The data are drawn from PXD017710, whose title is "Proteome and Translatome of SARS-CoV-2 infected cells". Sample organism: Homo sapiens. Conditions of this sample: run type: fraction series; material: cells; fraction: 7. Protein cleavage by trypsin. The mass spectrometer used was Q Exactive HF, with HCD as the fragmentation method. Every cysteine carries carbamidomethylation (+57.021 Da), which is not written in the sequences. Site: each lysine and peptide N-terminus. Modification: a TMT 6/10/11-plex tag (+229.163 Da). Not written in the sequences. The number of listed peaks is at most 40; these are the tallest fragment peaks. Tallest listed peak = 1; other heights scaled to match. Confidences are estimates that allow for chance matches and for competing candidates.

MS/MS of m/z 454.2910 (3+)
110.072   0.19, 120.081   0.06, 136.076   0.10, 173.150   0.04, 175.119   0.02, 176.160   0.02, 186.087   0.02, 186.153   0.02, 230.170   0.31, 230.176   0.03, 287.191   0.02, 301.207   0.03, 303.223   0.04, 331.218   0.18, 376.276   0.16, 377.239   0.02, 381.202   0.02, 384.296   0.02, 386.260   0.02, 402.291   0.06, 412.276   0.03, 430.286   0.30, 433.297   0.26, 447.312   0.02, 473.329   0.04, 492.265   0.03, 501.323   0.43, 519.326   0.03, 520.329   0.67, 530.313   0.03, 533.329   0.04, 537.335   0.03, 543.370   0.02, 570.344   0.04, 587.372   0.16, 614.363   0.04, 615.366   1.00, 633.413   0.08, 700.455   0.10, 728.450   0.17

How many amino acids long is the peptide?
It has 9 residues.

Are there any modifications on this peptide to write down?
No, nothing to report.

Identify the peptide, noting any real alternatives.
* TVANLLSGK | almost certain

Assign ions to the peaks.
186.087 internal-AN, 230.170 whole tag, 303.223 a1, 331.218 b1, 376.276 y1, 402.291 a2, 412.276 b2-H2O, 430.286 b2, 433.297 y2, 473.329 a3, 501.323 b3, 520.329 y3, 587.372 a4, 615.366 b4, 633.413 y4, 700.455 a5, 728.450 b5

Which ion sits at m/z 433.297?
The m/z 433.297 peak is y2, meaning the last 2 residues (GK), charge 1+.

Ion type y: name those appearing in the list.
y1, y2, y3 and y4.

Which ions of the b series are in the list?
b1, b2, b3, b4 and b5.

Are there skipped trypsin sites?
No, none.